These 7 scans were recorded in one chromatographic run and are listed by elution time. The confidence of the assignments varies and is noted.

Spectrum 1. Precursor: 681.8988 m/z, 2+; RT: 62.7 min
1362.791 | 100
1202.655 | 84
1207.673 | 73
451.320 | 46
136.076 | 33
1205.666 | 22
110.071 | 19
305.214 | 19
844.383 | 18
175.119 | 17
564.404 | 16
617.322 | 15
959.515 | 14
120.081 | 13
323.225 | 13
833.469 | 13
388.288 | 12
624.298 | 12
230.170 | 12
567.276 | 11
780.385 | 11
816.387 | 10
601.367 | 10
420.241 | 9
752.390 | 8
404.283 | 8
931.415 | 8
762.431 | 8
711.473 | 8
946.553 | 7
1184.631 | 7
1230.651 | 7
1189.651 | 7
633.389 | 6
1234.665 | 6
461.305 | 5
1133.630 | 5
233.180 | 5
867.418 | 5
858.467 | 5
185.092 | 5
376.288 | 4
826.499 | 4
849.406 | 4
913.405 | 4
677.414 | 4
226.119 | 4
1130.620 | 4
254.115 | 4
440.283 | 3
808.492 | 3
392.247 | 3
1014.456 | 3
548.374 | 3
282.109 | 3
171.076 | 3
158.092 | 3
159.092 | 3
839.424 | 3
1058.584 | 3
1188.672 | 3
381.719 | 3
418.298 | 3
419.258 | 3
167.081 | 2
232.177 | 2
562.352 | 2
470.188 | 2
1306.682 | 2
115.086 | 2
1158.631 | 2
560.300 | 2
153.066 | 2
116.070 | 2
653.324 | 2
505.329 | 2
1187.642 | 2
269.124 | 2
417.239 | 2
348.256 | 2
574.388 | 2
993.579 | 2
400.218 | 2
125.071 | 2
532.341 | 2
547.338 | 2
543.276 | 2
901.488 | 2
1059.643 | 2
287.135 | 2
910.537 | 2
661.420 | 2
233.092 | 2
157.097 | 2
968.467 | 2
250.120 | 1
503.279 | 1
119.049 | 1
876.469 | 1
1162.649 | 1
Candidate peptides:
1. (+304.21)-VTGAEALLER (probable)
Elemental formula: C53[13C]7H104N14[15N]2O19; Explained intensity: 26%; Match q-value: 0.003; Order not shown by the fragments: none
Fragment ions:
y1-NH3	158.092
y1	175.119
y2-NH3	287.135
whole tag	305.214
a1	376.288
y3-NH3	400.218
b1	404.283
b2	505.329
b3	562.352
y5	601.367
b4	633.389
b5	762.431
b6	833.469
y8	858.467
b7	946.553
y9	959.515
b8	1059.643
b9	1188.672
prec	1362.791

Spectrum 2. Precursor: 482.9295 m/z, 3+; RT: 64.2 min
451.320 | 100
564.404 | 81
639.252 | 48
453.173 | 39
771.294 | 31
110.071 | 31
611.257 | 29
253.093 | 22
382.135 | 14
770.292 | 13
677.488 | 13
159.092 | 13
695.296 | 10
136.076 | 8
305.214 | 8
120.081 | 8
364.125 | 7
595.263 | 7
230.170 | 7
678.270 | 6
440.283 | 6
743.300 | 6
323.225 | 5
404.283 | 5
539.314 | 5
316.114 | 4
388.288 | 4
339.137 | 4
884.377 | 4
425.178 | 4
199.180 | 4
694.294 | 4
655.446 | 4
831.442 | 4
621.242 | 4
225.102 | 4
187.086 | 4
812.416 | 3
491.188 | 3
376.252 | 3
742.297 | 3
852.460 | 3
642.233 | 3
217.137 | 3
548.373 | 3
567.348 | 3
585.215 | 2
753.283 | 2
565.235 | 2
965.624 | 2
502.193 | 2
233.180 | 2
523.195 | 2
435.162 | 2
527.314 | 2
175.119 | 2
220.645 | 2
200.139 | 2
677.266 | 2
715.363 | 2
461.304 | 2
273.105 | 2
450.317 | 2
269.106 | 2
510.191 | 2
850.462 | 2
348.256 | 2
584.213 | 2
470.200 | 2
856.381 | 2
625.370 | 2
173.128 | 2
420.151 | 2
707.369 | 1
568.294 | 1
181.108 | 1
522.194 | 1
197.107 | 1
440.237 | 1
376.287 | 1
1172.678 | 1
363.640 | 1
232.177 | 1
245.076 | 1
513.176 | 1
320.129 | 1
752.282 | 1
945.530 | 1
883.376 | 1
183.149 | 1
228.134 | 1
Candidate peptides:
1. HDEAWMILK(+304.21) (secure)
Elemental formula: C60[13C]7H104N14[15N]2O17S; Explained intensity: 66%; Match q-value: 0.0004; Order not shown by the fragments: H1-D2
Fragment ions:
immonium H	110.071
immonium W	159.092
DE internal	245.076
b2	253.093
whole tag	305.214
DEA internal	316.114
b5++	320.129
b3-H2O	364.125
b3	382.135
a4	425.178
b4-H2O	435.162
y1	451.320
b4	453.173
DEAW internal	502.193
y2	564.404
a5	611.257
b5-H2O	621.242
b5	639.252
y3	677.488
a6	742.297
b6-H2O	752.282
b6	770.292
b7	883.376

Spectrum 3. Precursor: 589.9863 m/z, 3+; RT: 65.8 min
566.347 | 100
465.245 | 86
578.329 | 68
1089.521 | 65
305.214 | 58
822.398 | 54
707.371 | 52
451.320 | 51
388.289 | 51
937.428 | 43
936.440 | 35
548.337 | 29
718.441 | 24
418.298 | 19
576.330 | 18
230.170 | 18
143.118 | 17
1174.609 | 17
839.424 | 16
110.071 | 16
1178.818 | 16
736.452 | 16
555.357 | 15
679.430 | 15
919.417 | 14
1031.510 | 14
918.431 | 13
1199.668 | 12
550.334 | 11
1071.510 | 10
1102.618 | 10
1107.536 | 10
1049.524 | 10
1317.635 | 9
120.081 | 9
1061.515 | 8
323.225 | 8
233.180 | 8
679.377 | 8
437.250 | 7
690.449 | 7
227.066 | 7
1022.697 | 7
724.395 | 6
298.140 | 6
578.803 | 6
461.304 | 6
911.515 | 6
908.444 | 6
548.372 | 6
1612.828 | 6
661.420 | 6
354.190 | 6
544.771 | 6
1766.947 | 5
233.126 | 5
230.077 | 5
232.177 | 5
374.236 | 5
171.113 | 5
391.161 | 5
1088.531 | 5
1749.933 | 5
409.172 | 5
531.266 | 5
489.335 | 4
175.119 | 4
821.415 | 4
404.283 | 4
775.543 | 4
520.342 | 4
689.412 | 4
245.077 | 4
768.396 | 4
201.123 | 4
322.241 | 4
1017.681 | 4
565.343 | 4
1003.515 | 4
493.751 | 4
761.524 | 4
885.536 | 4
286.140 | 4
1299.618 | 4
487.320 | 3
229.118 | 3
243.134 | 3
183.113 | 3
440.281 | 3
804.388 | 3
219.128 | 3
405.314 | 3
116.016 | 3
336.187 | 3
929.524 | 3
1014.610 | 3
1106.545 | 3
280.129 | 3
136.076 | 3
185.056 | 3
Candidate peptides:
1. (+304.21)-C(+57.02)LEDN(-17.03)LGIDK(+304.21) (uncertain)
Fragment ions:
LG-CO internal	143.118
LG internal	171.113
ID-CO internal	201.123
ED-H2O internal	227.066
ID internal	229.118
LE internal	243.134
ED internal	245.077
GID internal	286.140
whole tag	305.214
a1	437.250
y1	451.320
b1	465.245
y2-H2O	548.337
a2	550.334
y2	566.347
b2	578.329
y3-H2O	661.420
a3	679.377
y3	679.430
b3	707.371
y4-H2O	718.441
y4	736.452
b4-H2O	804.388
b4	822.398
b5	919.417
y6-NH3	929.524
b7-H2O	1071.510
b7	1089.521
b9-H2O	1299.618
b9	1317.635

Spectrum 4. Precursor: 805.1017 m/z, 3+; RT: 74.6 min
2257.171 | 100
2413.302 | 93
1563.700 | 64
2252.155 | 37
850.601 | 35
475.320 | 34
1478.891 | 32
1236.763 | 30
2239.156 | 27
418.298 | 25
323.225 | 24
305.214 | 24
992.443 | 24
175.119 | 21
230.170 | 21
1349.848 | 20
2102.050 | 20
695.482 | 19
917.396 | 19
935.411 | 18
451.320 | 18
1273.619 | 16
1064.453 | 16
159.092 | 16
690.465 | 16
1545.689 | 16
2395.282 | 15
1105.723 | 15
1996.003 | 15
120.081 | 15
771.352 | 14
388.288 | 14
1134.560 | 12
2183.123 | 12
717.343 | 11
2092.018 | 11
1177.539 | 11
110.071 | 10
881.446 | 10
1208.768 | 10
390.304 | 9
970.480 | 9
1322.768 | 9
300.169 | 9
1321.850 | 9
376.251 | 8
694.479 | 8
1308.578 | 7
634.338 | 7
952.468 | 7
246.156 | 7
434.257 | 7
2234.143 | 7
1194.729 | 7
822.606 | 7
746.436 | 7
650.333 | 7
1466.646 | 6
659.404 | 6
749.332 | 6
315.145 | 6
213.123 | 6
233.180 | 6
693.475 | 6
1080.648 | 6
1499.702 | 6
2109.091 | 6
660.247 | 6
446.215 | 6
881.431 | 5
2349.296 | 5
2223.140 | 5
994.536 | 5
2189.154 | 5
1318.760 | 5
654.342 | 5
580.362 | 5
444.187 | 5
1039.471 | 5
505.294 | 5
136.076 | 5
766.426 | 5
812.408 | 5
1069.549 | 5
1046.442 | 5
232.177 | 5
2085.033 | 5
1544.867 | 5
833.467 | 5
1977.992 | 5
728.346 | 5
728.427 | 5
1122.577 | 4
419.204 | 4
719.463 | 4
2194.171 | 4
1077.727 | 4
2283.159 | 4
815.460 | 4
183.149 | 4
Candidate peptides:
1. (+304.21)-LK(+304.21)PGTMIEWGNNW(+31.99)AR (uncertain)
2. (+304.21)-LK(+304.21)PGTMIEW(+31.99)GNNWAR (outside chance)
Same sequence; the site is what is uncertain.
Fragment ions, assuming the first:
immonium W	159.092
y1	175.119
y2	246.156
whole tag	305.214
a1	390.304
b1	418.298
y3-H2O	446.215
y6	749.332
a2	822.606
b2	850.601
y7	935.411
y8-H2O	1046.442
y8	1064.453
a5	1077.727
b5	1105.723
y9	1177.539
a6	1208.768
b6	1236.763
y10	1308.578
a7	1321.850
b7	1349.848
y12	1466.646
b8	1478.891
y13-H2O	1545.689
y13	1563.700
y14-H2O	1977.992
y14	1996.003
prec	2413.302

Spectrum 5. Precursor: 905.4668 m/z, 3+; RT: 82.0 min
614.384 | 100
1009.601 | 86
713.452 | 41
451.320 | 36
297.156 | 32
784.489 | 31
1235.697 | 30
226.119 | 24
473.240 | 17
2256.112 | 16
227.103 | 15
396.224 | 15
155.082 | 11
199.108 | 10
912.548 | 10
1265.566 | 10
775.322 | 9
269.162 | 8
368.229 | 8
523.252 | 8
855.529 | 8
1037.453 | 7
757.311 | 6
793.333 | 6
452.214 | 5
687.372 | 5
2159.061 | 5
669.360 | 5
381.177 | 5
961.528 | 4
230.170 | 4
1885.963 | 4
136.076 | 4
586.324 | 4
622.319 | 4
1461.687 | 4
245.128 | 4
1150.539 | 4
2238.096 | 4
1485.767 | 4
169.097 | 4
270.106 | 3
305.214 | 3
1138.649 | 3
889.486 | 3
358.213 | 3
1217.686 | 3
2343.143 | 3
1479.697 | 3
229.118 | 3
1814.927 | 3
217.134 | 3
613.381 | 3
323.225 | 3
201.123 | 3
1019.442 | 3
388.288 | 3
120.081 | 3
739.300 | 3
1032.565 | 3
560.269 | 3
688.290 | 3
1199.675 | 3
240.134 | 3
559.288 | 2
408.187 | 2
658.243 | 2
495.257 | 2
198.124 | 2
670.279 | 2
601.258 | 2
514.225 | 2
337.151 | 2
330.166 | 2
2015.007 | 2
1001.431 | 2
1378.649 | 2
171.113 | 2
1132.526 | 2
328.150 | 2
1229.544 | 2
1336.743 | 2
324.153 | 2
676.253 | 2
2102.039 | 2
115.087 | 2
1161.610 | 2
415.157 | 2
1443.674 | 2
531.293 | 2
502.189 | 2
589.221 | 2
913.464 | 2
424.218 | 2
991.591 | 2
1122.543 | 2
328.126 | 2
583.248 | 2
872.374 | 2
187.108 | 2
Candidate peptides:
1. VSGGSGSSSSPFLDLTPEPGAAVYK(+304.21) (secure)
Elemental formula: C114[13C]7H189N27[15N]2O41; Explained intensity: 80%; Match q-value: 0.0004; Order not shown by the fragments: V1-S2, G3-S10, P11-F12
Fragment ions:
immonium F	120.081
immonium Y	136.076
PG internal	155.082
b2-H2O	169.097
AV internal	171.113
b2	187.108
TP internal	199.108
LD-CO internal	201.123
PF-CO internal	217.134
b3-H2O	226.119
PE internal	227.103
LD internal	229.118
PF internal	245.128
PGAA internal	297.156
whole tag	305.214
TPE internal	328.150
DLT internal	330.166
PFL internal	358.213
PEPG internal	381.177
PGAAV internal	396.224
y1	451.320
PEPGA internal	452.214
PFLD internal	473.240
b7-H2O	514.225
PEPGAA internal	523.252
PGAAVY internal	559.288
PFLDL internal	586.324
b8-H2O	601.258
y2	614.384
PFLDLT internal	687.372
b9-H2O	688.290
y3	713.452
b10-H2O	775.322
y4	784.489
b10	793.333
y5	855.529
b11-H2O	872.374
y6	912.548
y15++	961.528
y7	1009.601
b12-H2O	1019.442
b12	1037.453
a13	1122.543
b13-H2O	1132.526
y8	1138.649
b13	1150.539
y9-H2O	1217.686
y9	1235.697
b14	1265.566
y10	1336.743
b15	1378.649
b16-H2O	1461.687
b16	1479.697

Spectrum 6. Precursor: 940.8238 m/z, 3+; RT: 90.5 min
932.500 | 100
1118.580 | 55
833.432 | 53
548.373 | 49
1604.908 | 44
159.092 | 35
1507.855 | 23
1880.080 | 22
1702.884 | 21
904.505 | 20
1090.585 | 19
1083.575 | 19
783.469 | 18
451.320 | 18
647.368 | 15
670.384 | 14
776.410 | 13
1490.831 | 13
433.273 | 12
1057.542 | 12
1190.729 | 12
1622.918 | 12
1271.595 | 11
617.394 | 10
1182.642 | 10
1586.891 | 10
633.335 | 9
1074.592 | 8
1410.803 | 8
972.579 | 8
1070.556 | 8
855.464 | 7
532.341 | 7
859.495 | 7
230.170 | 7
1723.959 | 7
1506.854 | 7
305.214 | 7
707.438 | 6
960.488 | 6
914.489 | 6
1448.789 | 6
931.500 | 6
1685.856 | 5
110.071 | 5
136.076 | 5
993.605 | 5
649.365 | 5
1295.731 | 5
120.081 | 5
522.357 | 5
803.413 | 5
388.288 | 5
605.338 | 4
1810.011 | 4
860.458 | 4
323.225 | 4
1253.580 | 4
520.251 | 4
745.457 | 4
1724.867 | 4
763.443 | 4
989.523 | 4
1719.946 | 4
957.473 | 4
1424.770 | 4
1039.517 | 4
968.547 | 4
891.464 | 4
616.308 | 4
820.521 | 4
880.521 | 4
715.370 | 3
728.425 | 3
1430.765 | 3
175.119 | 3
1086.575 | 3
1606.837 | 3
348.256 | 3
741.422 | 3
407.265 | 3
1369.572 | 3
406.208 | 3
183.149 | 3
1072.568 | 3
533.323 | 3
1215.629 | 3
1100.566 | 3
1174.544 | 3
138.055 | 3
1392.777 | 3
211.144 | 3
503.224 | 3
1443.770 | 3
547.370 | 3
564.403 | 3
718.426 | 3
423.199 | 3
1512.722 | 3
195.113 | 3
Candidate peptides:
1. (+304.21)-QVDEGVWPPPNNLLNQS(+79.97)PK(+304.21) (secure)
Elemental formula: C111[13C]14H197N28[15N]4O39P; Explained intensity: 61%; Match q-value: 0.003; Order not shown by the fragments: P9-L13, N15-Q16
Fragment ions:
immonium W	159.092
PP internal	195.113
whole tag	305.214
PPPN internal	406.208
PPNN internal	423.199
b1	433.273
y1	451.320
PPPNN internal	520.251
b2	532.341
y2	548.373
y3-H3PO4	617.394
PPPNNL internal	633.335
b3	647.368
PPNNLL internal	649.365
y3	715.370
y4-H3PO4	745.457
b4	776.410
y11++	803.413
b5	833.432
y5-H3PO4	859.495
a6	904.505
b6-H2O	914.489
b6	932.500
y5	957.473
y6-H3PO4	972.579
y6	1070.556
a7	1090.585
b7-H2O	1100.566
b7	1118.580
b8	1215.629
y10-H3PO4	1410.803
y11-H3PO4	1507.855
y12-H3PO4	1604.908
y12-NH3	1685.856
y12	1702.884

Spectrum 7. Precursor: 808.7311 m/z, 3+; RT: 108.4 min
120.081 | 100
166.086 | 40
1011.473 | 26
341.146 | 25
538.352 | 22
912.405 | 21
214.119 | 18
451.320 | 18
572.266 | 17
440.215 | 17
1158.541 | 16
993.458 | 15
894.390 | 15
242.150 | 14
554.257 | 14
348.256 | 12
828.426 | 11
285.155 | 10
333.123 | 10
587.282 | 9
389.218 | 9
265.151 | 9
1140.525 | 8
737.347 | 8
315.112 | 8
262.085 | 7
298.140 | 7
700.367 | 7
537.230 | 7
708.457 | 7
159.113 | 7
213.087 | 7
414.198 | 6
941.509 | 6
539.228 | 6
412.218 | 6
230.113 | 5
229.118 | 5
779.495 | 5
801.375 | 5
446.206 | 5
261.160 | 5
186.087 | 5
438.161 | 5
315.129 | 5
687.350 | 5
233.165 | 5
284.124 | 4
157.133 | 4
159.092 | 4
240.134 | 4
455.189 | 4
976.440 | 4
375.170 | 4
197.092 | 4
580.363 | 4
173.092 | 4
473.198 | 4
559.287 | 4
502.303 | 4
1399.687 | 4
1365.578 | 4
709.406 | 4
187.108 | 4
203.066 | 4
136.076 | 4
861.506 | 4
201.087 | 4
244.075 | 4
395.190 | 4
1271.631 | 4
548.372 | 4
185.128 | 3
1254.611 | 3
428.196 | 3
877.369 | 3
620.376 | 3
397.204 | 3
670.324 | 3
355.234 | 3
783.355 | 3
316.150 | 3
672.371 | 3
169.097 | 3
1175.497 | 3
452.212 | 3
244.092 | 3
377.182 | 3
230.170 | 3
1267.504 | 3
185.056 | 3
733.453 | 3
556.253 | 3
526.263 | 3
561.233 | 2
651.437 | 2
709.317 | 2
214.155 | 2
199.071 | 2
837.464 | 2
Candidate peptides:
1. VNAEGTPDQVFLQLC(+57.02)TAIDSVF (secure)
Elemental formula: C107H166N26O36S; Explained intensity: 69%; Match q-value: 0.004; Order not shown by the fragments: V1-N2, G5-T6, P7-Q9, L14-S20
Fragment ions:
immonium F	120.081
AI-CO internal	157.133
SV-CO internal	159.113
y1	166.086
SV-H2O internal	169.097
TA internal	173.092
DS-H2O internal	185.056
AI internal	185.128
NA internal	186.087
SV internal	187.108
b2-NH3	197.092
AE internal	201.087
DS internal	203.066
PD internal	213.087
b2	214.119
LQ-CO internal	214.155
ID internal	229.118
FL-CO internal	233.165
LQ internal	242.150
C(+57.02)T-H2O internal	244.075
DQ internal	244.092
FL internal	261.160
C(+57.02)T internal	262.085
y2	265.151
b3	285.155
IDS-H2O internal	298.140
C(+57.02)TA-H2O internal	315.112
NAE internal	315.129
IDS internal	316.150
C(+57.02)TA internal	333.123
PDQ internal	341.146
LQL internal	355.234
LC(+57.02)T internal	375.170
FLQ internal	389.218
b4	414.198
PDQV internal	440.215
LC(+57.02)TA internal	446.206
FLQL internal	502.303
b6-H2O	554.257
b6	572.266
PDQVF internal	587.282
PDQVFL internal	700.367
b9-H2O	894.390
b9	912.405
b10-H2O	993.458
b10	1011.473
b11-H2O	1140.525
b11	1158.541
b12	1271.631
b13	1399.687

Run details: Sample species: Rattus norvegicus. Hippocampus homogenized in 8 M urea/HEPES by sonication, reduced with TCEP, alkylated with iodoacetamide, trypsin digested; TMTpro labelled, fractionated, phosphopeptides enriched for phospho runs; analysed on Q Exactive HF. The sample was digested using trypsin. Mass spectrometer used: Q Exactive HF.